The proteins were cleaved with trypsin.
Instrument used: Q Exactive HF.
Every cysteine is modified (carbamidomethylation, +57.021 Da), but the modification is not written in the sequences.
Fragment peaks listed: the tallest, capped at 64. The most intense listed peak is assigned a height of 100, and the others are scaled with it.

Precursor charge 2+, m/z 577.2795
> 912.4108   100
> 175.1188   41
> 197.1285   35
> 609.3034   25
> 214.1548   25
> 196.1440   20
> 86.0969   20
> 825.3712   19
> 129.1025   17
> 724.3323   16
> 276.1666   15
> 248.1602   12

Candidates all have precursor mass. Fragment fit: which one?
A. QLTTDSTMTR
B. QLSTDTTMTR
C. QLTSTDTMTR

Option B. b and y ions matched in the spectrum: 3 for A, 6 for B and 4 for C.

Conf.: 0.99
Explained peaks:
912.4108  y8
175.1188  y1
609.3034  y5
214.1548  a2
86.0969  imm L/I
825.3712  y7
724.3323  y6
276.1666  y2